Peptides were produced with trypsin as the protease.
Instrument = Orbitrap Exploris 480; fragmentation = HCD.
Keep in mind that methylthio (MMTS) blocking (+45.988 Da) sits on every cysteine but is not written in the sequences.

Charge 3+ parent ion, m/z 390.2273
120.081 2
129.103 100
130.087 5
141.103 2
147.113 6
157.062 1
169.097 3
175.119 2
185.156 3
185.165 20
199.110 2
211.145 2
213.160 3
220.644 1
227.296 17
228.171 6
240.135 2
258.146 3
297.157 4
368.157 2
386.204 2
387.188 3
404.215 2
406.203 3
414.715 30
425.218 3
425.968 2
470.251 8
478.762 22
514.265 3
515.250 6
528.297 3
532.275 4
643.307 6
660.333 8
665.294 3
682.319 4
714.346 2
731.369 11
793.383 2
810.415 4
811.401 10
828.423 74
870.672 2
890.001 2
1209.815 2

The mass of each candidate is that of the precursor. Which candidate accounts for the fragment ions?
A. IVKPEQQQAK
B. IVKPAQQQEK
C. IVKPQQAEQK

B
In terms of matched b and y ions, the counts are 7 for A, 10 for B and 8 for C.

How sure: 0.99
Labelled peaks: 129.10 [y1-H2O]; 828.42 [y7]; 414.72 [y7++]; 478.76 [y8++]; 185.17 [a2]; 731.37 [y6]; 811.40 [y7-NH3]; 660.33 [y5]; 470.25 [y8-NH3++]; 147.11 [y1]; 228.17 [int VK]; 643.31 [y5-NH3]; 515.25 [y4-NH3]; 130.09 [y1-NH3]; 532.28 [y4]; 682.32 [int PAQQQE]; 810.42 [y7-H2O]; 297.16 [int PAQ]; 425.22 [int PAQQ]; 528.30 [y9++]; 387.19 [y3-NH3]; 406.20 [y7-NH3++]; 258.15 [y2-H2O]; 514.27 [y4-H2O]; 169.10 [int PA]; 213.16 [b2]; 404.22 [y3]; 141.10 [int PA-CO]; 386.20 [y3-H2O]; 714.35 [y6-NH3]; 211.15 [b4-NH3++]